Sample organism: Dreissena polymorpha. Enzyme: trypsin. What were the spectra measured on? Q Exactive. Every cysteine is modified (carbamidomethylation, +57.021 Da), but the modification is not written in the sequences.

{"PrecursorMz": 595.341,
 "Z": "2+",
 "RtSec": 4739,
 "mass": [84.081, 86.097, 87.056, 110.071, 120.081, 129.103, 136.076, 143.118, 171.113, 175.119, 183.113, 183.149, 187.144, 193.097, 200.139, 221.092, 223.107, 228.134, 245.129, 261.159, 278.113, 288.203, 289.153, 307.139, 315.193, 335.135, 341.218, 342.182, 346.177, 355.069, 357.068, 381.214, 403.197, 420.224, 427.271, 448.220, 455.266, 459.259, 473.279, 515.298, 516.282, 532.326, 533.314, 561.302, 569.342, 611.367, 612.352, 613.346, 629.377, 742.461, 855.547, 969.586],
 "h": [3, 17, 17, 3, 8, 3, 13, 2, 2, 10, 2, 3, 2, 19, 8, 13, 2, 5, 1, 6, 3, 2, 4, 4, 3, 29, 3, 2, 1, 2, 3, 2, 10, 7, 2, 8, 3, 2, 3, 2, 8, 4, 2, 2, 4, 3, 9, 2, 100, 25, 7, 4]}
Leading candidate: GYNLLPPFIR
Estimated probability: 99%
Close rivals: -
Mods: none | Elemental formula: C58H88N14O13 | Calculated monoisotopic mass: 1188.6655 Da | Observed mass: 1188.667 Da
Ion assignments: 629.377 = y5, 335.135 = b3, 742.461 = y6, 193.097 = a2, 86.097 = imm(L/I), 87.056 = imm(N), 136.076 = imm(Y), 221.092 = b2, 175.119 = y1, 612.352 = y5-NH3, 448.220 = b4, 200.139 = int NL-CO, 120.081 = imm(F), 855.547 = y7, 420.224 = a4, 261.159 = int FI, 228.134 = int NL, 969.586 = y8, 532.326 = y4, 307.139 = a3, 278.113 = int YN, 315.193 = y5^2, 455.266 = int LPPF, 341.218 = int NLL, 342.182 = int PPF, 515.298 = y4-NH3, 561.302 = b5, 288.203 = y2, 245.129 = int PF